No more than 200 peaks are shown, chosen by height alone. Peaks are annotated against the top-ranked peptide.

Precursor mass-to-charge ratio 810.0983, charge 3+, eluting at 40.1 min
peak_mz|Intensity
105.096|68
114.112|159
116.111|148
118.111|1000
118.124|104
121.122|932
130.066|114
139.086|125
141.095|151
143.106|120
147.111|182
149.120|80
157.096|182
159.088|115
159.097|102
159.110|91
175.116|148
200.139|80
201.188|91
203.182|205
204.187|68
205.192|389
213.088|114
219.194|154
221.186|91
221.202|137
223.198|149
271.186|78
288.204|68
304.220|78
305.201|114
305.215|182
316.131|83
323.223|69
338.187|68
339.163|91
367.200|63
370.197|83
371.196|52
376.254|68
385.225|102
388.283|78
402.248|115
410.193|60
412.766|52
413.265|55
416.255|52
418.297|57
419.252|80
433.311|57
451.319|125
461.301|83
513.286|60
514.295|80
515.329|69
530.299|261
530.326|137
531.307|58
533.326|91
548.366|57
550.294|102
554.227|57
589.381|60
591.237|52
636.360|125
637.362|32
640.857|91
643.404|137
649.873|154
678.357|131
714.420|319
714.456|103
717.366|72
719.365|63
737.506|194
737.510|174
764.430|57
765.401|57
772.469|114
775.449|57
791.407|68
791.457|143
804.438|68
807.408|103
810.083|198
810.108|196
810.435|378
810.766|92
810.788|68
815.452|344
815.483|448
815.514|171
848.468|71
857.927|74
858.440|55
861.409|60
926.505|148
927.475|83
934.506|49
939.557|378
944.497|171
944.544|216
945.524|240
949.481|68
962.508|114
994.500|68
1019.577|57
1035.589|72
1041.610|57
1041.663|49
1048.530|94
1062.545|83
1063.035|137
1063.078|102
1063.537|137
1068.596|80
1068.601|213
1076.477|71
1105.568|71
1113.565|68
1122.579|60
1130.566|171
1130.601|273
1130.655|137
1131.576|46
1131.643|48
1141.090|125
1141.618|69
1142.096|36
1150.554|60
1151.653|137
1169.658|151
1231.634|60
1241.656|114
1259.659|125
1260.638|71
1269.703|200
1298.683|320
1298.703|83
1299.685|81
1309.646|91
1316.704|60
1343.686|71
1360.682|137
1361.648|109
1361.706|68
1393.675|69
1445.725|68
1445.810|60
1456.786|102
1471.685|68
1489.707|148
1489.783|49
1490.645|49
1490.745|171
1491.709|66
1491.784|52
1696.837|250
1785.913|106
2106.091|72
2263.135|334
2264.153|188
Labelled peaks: y1 +R 175.116 | y2 +L 288.204 | y3 +N 402.248 | y4 +Q 530.299 | y6 +AI 714.420 | y7 +T 815.483 | y8 +E 944.497 | y9 +W 1130.601 | y10 +E 1259.659 | y11 +T 1360.682 | y12 +E 1489.707 | b1 +[iTRAQ8plex]-K[iTRAQ8plex] 737.510 | b2++ +S 412.766 | b3 +D 939.557 | b4 +E 1068.601 | b5 +T 1169.658 | b6 +E 1298.703 | b8++ +WE 807.408 | b9++ +T 857.927 | b10 +A 1785.913 | y3-NH3 385.225 | y8-H2O 926.505 | y8-NH3 927.475 | y9-NH3 1113.565 | y11-NH3 1343.686 | y12-H2O 1471.685 | b5-H2O 1151.653 | b6-H2O++ 640.857 | b9-H2O 1696.837 | b13-NH3++ 1062.545 | precursor-NH3+++ 804.438 | imm W 159.088 | reporter ion 114.112 | reporter ion 116.111 | reporter ion 118.111 | reporter ion 121.122 | b2++ M+1 413.265 | y4 M+1 531.307
Candidates:
#1 [iTRAQ8plex]-K[iTRAQ8plex]SDETEWETAIQNLR: 0.99
PTMs: an iTRAQ 8-plex tag on the N-terminus and an iTRAQ 8-plex tag on K1; Elemental formula: C91[13C]14H170N28[15N]2O35; Monoisotopic mass: 2427.2855 Da; Error: -5.1 ppm; Explained intensity: 35%; Protein match: Titin (TTN, A0ABI8A553); Protein positions: 28267-28281; Taxon: Felis catus; Precursor neutral mass: 2427.273 Da

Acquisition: The origin of the sample is Felis catus. Experimental condition: time: 7 days post-infection. Proteins were cut into peptides with trypsin. Source instrument: TripleTOF 5600.